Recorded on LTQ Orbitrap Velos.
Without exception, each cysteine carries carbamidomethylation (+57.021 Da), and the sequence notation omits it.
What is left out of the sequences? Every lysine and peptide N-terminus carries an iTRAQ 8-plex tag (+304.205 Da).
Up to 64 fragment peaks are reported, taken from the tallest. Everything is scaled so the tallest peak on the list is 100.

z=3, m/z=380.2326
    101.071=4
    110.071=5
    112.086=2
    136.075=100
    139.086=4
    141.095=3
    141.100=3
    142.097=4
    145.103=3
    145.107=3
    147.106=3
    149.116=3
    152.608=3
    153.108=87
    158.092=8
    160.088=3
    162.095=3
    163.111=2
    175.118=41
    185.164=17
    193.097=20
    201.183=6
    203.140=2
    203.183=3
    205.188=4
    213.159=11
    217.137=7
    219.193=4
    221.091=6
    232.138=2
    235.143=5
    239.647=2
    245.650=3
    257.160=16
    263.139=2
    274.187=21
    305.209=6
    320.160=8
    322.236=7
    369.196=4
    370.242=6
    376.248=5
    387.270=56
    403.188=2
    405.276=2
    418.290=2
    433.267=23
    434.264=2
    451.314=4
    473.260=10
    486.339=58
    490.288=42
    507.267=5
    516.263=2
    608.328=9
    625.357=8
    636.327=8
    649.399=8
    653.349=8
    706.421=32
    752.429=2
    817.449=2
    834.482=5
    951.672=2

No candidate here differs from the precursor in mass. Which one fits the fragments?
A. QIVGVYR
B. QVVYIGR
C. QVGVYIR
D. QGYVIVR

QGYVIVR, choice D. Matched b and y ions: 3 for A, 4 for B, 3 for C and 10 for D.

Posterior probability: 99%
Peaks accounted for: imm(Q) at 101.071; imm(R-NH3) at 112.086; imm(Y) at 136.075; y1-NH3 at 158.092; y1 at 175.118; int VI-CO at 185.164; int GY-CO at 193.097; int VI at 213.159; y5+++ at 217.137; int GY at 221.091; int YV-CO at 235.143; y2-NH3 at 257.160; int YV at 263.139; y2 at 274.187; tag ion at 305.209; int GYV at 320.160; y3-NH3 at 370.242; y3 at 387.270; a1 at 405.276; b1 at 433.267; b1 M+1 at 434.264; b2-NH3 at 473.260; y4 at 486.339; b2 at 490.288; a3 at 625.357; b3-NH3 at 636.327; y5 at 649.399; b3 at 653.349; y6 at 706.421; b4 at 752.429